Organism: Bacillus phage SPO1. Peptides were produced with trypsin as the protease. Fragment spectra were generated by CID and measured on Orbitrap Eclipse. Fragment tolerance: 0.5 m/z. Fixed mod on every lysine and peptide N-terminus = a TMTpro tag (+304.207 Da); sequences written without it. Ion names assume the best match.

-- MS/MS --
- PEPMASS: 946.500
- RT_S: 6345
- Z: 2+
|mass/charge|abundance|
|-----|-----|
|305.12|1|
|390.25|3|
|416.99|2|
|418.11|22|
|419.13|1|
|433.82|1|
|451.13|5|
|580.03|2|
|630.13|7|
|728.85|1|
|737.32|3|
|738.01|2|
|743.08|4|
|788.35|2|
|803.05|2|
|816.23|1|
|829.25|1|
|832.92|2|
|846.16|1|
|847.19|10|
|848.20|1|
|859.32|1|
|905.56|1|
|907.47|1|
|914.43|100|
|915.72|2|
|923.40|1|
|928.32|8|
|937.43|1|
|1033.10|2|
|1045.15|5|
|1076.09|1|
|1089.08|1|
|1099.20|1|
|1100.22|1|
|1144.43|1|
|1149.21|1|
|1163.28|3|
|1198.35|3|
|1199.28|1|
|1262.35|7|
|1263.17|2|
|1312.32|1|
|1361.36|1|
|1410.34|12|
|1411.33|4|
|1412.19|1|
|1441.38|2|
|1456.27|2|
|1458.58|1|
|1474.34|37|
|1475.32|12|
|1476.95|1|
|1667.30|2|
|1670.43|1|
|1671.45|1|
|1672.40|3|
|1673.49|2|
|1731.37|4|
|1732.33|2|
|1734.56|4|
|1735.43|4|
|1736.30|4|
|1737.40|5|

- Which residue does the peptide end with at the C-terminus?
  Lysine, i.e. K.

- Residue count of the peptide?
  Number of residues: 11.

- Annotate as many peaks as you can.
  390.25 is a(1), 418.11 is b(1), 419.13 is b(1) isotope, 451.13 is y(1), 580.03 is y(2), 630.13 is b(3), 743.08 is y(3), 1163.28 is y(7), 1262.35 is y(8), 1263.17 is y(8) isotope, 1441.38 is b(10), 1474.34 is y(10), 1475.32 is y(10) isotope

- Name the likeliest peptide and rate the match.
  IPDVSGM[Oxidation]EYEK (confident, 99%)

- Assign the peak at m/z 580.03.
  Identity of m/z 580.03: y(2) - the last 2 residues (EK), charge 1+.

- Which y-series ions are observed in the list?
  y1, y2, y3, y7, y8 and y10.